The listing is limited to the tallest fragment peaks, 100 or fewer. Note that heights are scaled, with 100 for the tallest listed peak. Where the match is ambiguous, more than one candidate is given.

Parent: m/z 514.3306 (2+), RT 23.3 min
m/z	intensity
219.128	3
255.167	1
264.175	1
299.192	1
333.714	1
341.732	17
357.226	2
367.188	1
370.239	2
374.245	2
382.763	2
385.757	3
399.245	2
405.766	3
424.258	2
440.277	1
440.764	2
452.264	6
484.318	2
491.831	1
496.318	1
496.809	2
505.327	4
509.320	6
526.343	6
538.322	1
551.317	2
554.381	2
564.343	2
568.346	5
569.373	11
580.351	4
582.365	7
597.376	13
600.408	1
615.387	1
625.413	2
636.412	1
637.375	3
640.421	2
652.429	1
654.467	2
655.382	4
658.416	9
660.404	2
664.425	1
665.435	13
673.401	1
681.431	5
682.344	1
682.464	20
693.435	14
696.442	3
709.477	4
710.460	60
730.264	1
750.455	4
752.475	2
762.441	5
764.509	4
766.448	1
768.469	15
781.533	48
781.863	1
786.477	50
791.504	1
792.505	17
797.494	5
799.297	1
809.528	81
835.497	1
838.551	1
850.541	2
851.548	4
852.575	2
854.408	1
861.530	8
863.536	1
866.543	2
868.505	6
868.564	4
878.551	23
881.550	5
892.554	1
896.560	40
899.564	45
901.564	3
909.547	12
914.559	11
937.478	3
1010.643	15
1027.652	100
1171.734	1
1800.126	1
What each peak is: 1027.652 precursor; 809.528 b7; 710.460 b6; 786.477 y7; 781.533 a7; 899.564 y8; 896.560 b8; 878.551 b8-H2O; 682.464 a6; 792.505 b7-NH3; 768.469 y7-H2O; 693.435 b6-NH3; 597.376 b5; 658.416 y6; 509.320 b4-NH3; 526.343 b4; 881.550 y8-H2O; 580.351 b5-NH3; 505.327 precursor-H2O(2+); 868.564 a8; 219.128 y2; 370.239 b3; 299.192 b5(2+)
Best match: KLQRAIVSI
Assignment confidence: 0.99
Alternative assignments: nothing close
Modifications: none; Molecular formula: C46H86N14O12; Calculated monoisotopic mass: 1026.6550 Da; Error: -8.1 ppm; Matched intensity: 71%; Backbone bonds with an ion: 8 of 8

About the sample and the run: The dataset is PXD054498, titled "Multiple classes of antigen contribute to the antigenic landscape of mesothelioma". Sample source (organism): Homo sapiens. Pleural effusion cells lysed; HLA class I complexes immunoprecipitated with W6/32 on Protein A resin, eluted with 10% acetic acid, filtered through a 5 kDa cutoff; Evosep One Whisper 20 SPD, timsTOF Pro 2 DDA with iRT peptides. Sample details: material: pleural effusion cells; clinical group: epithelioid malignant pleural mesothelioma; extract: HLA class I peptides (W6/32 immunoprecipitation). The peptides were not produced by a protease digestion step. Instrument | Bruker Daltonics timsTOF series.